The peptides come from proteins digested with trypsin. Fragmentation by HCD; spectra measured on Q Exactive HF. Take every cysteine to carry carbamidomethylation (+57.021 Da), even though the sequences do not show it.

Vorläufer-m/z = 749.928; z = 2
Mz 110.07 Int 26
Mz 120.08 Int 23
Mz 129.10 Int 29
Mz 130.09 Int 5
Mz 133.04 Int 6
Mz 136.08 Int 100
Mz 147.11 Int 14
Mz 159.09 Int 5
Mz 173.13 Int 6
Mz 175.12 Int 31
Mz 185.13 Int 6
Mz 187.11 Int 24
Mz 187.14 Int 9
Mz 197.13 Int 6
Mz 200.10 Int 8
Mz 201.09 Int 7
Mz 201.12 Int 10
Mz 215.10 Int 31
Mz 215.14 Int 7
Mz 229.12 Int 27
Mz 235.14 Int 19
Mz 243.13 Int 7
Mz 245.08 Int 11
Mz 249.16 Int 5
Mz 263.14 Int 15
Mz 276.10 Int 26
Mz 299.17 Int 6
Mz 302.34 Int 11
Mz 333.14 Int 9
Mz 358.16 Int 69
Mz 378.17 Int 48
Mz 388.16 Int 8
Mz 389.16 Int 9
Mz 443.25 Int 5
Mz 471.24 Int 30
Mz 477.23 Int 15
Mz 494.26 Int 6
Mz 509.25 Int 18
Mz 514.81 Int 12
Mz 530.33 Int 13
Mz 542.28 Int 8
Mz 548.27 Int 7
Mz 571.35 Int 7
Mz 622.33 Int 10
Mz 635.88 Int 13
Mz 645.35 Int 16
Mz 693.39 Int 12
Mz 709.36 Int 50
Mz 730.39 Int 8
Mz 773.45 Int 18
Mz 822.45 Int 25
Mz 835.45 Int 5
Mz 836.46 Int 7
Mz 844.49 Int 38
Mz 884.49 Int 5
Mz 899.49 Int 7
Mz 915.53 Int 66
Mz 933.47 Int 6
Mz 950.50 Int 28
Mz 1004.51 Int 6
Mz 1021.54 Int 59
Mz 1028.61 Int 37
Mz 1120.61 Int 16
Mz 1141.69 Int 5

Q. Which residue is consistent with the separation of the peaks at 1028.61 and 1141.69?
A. With a residue mass of 113.08, leucine or isoleucine (L/I) matches the gap of 113.08.

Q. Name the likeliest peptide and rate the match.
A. IDELLAAKDELLR
Match probability: 0.99
Not ruled out: none

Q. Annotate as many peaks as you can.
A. y1 = 175.12 | y4 = 530.33 | y5 = 645.35 | y6 = 773.45 | y7 = 844.49 | y8 = 915.53 | y9 = 1028.61 | y9++ = 514.81 | y10 = 1141.69 | y10++ = 571.35 | y11++ = 635.88 | y12++ = 693.39 | b2 = 229.12 | b3 = 358.16 | b4 = 471.24 | a2 = 201.12 | a4 = 443.25

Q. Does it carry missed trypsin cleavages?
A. 1, located after K8.

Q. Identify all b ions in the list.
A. b2, b3 and b4.

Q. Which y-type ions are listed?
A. y1, y4, y5, y6, y7, y8, y9, y10, y11 and y12.

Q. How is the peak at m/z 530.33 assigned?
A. m/z: 530.33 | Ion: y4 | Description: the last 4 residues (ELLR), charge 1+